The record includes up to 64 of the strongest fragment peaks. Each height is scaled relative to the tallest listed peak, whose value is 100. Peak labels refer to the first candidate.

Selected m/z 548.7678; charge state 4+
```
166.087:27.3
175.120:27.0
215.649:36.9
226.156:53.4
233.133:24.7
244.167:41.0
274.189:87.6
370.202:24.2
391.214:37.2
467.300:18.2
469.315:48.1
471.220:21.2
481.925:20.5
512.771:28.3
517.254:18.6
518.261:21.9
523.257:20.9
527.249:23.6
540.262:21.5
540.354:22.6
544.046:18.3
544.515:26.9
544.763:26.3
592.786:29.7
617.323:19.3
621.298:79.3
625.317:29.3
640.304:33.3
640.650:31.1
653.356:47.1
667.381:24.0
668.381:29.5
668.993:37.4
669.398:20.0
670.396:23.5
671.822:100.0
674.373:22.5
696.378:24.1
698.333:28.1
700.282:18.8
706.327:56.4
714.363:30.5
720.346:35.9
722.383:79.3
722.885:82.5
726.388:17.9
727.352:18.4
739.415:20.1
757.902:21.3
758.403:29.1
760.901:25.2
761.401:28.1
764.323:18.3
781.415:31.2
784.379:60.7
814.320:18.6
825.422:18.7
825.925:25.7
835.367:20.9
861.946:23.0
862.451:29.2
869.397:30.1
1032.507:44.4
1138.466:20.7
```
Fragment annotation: 175.120: y1 +R | 215.649: y3 2+ +VR | 512.771: y9 2+ | 592.786: y10 2+ +C(cam) | 621.298: y11 2+ +G | 671.822: y12 2+ +T | 784.379: y14 2+ +PQ | 523.257: y14 3+ | 698.333: y18 3+ | 625.317: b5 | 544.515: precursor-NH3 4+ | 544.763: precursor-NH3 4+ 13C
Best match: VM(ox)IHQPQTGC(cam)GGHVEDVRR
Probability correct: 0.90
PTMs: oxidation on M2 and carbamidomethylation on C10 | Elemental formula: C89H146N32O29S2 | Precursor error: +2.1 ppm | Bond coverage: 8 of 18 | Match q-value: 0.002 | Neutral mass: 2191.042 Da | Order not shown by the fragments: M2-Q5, P6-Q7, G11-D16, V17-R18

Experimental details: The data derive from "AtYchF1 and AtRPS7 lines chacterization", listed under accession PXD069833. The sample analysed here came from Arabidopsis thaliana. Proteolysis was carried out with trypsin. Fragmentation: HCD; instrument: Orbitrap Fusion Lumos.